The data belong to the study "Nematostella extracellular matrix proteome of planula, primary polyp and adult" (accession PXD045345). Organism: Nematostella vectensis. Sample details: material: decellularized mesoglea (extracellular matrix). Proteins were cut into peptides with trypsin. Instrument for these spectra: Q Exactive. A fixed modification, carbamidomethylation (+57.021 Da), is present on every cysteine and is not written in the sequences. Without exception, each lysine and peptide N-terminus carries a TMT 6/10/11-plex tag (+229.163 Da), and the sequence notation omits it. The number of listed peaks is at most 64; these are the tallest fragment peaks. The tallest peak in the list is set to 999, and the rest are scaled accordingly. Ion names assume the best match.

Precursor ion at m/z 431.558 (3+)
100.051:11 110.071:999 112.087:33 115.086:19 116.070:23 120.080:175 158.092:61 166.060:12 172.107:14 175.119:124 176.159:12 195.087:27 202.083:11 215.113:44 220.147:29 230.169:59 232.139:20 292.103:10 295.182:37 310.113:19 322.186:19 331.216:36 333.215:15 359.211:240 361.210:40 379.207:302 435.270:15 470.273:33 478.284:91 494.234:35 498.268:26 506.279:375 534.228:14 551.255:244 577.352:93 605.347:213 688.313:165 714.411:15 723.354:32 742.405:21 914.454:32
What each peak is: 175.119 -> y1 +R | 232.139 -> y2 +G | 379.207 -> y3 +F | 494.234 -> y4 +D | 551.255 -> y5 +G | 688.313 -> y6 +H | 359.211 -> b1 +E | 506.279 -> b2 +F | 605.347 -> b3 +V | 742.405 -> b4 +H | 914.454 -> b6 +GD | 158.092 -> y1-NH3 | 215.113 -> y2-NH3 | 534.228 -> y5-NH3 | 331.216 -> a1 | 478.284 -> a2 | 577.352 -> a3 | 714.411 -> a4 | 195.087 -> int. HG | 310.113 -> int. HGD | 110.071 -> imm H | 112.087 -> imm R-NH3 | 120.080 -> imm F | 230.169 -> whole tag
Proposed sequence: EFVHGDFGR
Match probability: 0.99
Modified residues: only the fixed ones; Formula: C56[13C]4H86N15[15N]O16; Bonds covered: 8 of 8; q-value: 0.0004; Protein: tRNA pseudouridine(55) synthase (NEMVEDRAFT_v1g131503, A7STU7); Species: Nematostella vectensis; Observed mass: 1291.652 Da; Order not fixed by the main ion series: none